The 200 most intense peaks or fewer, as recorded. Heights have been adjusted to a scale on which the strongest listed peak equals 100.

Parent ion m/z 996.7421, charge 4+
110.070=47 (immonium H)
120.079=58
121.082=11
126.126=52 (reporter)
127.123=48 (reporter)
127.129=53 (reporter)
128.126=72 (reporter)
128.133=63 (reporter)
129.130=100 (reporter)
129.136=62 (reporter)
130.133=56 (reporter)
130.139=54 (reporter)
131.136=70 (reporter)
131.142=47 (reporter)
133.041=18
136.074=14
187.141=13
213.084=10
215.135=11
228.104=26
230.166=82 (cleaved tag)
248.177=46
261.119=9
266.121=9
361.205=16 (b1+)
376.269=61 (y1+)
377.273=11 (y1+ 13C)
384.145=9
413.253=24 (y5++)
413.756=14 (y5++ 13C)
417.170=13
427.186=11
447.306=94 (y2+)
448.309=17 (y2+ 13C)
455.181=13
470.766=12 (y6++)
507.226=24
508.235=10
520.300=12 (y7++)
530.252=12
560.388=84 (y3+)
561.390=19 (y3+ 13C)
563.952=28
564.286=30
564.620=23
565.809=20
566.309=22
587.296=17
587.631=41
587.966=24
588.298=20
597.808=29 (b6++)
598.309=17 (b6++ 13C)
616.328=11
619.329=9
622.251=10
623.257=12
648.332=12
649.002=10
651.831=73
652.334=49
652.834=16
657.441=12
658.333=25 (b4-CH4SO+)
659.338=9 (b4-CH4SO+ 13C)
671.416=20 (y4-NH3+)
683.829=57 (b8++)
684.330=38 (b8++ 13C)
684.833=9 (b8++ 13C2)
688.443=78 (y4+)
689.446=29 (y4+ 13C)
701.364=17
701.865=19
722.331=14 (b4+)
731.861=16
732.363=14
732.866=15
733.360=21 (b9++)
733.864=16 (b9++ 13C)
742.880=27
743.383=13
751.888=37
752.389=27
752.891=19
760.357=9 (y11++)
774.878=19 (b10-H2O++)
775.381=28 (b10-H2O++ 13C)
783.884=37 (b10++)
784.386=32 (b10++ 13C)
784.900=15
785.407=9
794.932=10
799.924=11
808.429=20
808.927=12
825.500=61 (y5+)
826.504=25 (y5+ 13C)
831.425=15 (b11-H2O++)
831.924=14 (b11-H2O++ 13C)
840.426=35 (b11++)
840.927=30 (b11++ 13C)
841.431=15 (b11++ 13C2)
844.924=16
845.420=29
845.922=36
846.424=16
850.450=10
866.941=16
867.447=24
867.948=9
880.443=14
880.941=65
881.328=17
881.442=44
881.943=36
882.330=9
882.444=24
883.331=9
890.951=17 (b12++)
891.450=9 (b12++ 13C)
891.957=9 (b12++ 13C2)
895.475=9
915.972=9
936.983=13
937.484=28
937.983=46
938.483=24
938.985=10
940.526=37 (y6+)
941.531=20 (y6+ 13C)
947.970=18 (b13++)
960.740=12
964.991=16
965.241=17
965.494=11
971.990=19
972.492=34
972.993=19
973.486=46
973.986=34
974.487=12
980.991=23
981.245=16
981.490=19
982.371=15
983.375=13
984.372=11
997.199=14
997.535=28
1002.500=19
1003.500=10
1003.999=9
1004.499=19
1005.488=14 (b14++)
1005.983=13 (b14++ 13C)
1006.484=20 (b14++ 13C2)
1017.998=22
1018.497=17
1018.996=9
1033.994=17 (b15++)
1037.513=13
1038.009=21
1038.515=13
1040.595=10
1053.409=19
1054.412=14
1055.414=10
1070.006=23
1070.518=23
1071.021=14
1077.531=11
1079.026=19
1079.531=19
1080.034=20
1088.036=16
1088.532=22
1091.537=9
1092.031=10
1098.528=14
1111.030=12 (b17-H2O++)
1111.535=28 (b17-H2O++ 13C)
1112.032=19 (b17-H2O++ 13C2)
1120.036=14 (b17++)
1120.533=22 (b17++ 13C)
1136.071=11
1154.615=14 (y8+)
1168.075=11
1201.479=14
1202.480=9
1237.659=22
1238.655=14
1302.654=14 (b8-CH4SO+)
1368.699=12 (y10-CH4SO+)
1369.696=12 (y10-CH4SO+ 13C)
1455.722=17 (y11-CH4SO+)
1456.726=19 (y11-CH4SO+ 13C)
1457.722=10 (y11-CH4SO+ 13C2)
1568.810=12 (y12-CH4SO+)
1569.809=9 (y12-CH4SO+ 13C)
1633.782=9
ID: (+229.16)-MM(+15.99)VDK(+229.16)DGDVTITNDGATILSM(+15.99)MDVDHQIAK(+229.16) (45%) / (+229.16)-MM(+15.99)VDK(+229.16)DGDVTITNDGATILSMM(+15.99)DVDHQIAK(+229.16) (40%) / (+229.16)-M(+15.99)MVDK(+229.16)DGDVTITNDGATILSM(+15.99)MDVDHQIAK(+229.16) (10%) / (+229.16)-M(+15.99)MVDK(+229.16)DGDVTITNDGATILSMM(+15.99)DVDHQIAK(+229.16) (10%)
Protein match: T-complex protein 1 subunit epsilon (Cct5, P80316)
Protein positions: 60-89

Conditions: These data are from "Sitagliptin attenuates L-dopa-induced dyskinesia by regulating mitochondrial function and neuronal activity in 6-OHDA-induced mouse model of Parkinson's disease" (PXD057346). The biological material was derived from Mus musculus. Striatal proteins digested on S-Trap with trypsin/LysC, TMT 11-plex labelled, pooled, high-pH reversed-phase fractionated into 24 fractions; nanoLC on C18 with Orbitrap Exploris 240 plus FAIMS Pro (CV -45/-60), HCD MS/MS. Digestion enzyme: trypsin. Spectra were recorded on Orbitrap Exploris 240 using HCD fragmentation.